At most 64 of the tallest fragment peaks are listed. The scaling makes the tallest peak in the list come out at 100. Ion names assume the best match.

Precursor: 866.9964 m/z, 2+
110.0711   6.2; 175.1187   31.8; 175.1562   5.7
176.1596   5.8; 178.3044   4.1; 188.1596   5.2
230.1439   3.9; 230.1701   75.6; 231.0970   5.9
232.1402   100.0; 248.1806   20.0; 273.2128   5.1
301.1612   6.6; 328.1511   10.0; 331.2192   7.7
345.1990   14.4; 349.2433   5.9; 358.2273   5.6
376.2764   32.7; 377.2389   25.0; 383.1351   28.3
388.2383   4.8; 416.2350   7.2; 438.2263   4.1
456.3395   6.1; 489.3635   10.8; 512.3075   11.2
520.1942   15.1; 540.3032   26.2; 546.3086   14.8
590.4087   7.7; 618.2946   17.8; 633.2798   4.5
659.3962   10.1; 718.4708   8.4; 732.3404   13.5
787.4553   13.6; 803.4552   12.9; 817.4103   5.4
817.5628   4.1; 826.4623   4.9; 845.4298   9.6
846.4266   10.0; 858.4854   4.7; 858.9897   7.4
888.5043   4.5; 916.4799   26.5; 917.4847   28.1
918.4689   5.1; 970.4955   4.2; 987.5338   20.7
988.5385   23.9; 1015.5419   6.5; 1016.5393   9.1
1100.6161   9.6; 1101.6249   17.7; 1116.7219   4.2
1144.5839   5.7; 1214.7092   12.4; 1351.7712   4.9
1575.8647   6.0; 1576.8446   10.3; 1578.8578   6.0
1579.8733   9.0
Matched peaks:
* 376.2764 = y1
* 489.3635 = y2
* 590.4087 = y3
* 718.4708 = y4
* 659.3962 = y10++
* 345.1990 = b1
* 416.2350 = b2
* 618.2946 = b4
* 732.3404 = b5
* 845.4298 = b6
* 916.4799 = b7
* 1015.5419 = b8
* 388.2383 = a2
* 987.5338 = a8
* 858.4854 = p-NH3++
* 230.1701 = whole tag
* 846.4266 = b6 isotope
* 858.9897 = p-NH3++ isotope
* 917.4847 = b7 isotope
* 988.5385 = a8 isotope
Best match: [TMT6plex]-DASDNLAVQTLK[TMT6plex]
Reliability: near certain
Other contenders: -
Molecular formula: C69[13C]8H131N17[15N]2O25; Theoretical neutral mass: 1731.9773 Da; Error: +0.6 ppm; Backbone bonds with an ion: 10 of 11; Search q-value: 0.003; Protein: eIF-2-alpha kinase GCN2 (Eif2ak4, Q9QZ05); Position in protein: 1501-1512; Precursor neutral mass: 1731.978 Da

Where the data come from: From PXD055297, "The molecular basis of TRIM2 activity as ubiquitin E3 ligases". Species listed for the study: Homo sapiens and Mus musculus. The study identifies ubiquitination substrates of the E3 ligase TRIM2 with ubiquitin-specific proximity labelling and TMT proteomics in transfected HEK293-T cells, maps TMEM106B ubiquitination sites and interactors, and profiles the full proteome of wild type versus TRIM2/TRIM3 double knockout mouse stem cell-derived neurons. Sample details: method: TMT isobaric labelling, high pH reversed-phase fractionation, nanoLC-MS/MS DDA; fraction: fraction 10. The digest was prepared with trypsin. Fragment ions were generated by HCD.